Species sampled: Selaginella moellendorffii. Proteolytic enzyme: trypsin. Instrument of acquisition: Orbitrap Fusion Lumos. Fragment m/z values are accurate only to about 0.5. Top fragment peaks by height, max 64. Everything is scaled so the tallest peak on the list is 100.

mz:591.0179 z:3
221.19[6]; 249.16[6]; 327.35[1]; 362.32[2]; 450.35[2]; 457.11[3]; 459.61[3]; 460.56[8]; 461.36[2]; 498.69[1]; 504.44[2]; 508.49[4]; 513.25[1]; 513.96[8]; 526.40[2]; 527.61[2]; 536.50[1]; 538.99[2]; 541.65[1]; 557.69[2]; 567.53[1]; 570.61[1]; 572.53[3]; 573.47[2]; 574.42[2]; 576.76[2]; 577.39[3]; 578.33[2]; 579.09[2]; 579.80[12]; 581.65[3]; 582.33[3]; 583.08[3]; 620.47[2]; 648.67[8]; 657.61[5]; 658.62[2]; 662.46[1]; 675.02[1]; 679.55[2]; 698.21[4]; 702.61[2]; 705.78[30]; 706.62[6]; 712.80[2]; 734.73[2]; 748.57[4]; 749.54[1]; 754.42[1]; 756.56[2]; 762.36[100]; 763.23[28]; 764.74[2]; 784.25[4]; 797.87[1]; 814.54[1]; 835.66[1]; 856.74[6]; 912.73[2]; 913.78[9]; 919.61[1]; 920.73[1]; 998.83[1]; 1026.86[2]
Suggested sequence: TFLNLPSEIVPATLKK
Chance of being right: 0.90
Molecular formula: C83H139N19O23
Calculated mass: 1770.0291 Da
Precursor error: +1.6 ppm
Protein: Plectin/eS10 N-terminal domain-containing protein (SELMODRAFT_37555, D8RD32)
Protein's organism: Selaginella moellendorffii
Stretches of unproven order: T1-F2, L5-I9, P11-K16
Peak annotations: 657.61 [y6], 756.56 [y7], 648.67 [y12^2], 705.78 [y13^2], 762.36 [y14^2], 249.16 [b2], 362.32 [b3], 221.19 [a2], 658.62 [y6 isotope]